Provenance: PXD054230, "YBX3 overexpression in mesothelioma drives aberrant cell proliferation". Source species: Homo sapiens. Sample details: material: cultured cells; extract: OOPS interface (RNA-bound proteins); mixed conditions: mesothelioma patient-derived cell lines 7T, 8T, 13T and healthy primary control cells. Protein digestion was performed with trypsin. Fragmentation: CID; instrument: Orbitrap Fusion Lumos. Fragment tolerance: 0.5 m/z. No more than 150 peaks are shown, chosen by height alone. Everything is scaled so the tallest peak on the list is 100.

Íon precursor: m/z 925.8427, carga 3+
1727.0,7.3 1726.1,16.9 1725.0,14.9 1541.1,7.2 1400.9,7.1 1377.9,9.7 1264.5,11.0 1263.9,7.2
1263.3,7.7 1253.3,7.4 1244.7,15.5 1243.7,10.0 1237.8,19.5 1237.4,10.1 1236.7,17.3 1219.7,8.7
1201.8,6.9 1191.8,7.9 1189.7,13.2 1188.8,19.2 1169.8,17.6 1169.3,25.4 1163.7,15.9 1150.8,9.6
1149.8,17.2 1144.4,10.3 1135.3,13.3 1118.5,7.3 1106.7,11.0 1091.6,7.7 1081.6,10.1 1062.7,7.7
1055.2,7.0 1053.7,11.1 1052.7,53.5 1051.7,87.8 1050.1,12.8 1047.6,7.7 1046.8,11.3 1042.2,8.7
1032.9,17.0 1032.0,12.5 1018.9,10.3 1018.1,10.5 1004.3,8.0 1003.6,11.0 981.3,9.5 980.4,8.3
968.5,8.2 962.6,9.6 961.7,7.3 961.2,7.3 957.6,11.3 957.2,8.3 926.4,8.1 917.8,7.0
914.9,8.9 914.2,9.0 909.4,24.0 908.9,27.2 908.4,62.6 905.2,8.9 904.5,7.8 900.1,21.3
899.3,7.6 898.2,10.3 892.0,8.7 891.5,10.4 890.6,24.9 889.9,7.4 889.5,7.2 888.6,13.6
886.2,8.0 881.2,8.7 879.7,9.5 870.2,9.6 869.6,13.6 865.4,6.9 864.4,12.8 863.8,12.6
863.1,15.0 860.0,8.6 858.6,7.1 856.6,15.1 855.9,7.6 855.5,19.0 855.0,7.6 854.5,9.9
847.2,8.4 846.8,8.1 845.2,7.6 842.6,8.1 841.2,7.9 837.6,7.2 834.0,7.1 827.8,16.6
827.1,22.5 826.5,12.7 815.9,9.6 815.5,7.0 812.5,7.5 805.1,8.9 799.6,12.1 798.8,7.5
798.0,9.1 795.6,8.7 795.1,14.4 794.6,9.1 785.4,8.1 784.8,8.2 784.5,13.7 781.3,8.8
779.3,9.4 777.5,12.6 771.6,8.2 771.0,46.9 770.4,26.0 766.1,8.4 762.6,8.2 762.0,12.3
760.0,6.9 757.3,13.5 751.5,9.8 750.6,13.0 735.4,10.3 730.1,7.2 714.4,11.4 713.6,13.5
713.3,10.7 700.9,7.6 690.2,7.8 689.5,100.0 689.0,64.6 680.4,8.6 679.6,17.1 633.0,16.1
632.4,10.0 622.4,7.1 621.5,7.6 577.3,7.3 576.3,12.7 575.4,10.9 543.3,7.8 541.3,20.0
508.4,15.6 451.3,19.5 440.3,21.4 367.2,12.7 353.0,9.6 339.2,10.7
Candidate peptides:
1. (tmtpro)-NFLPILFNLYGQPVAAGDTPAPR [strong]
Elemental formula: C124[13C]7H200N30[15N]2O34
Calculated monoisotopic mass: 2774.5080 Da
Error: -0.6 ppm
Backbone bonds with an ion: 11 of 22
From protein: RRP12-like protein (RRP12, Q5JTH9)
Protein's organism: Homo sapiens
Identified fragments: 440.3 y4; 541.3 y5; 679.6 b3; 689.0 b9++; 713.6 y7; 757.3 y15++; 784.5 y8; 837.6 y9-H2O; 855.5 y9; 863.1 b12++; 961.2 b14++; 1051.7 y11; 1052.7 y11 isotope; 1149.8 b7; 1150.8 b7 isotope; 1236.7 y13; 1263.9 b8; 1725.0 b12; 1726.1 b12 isotope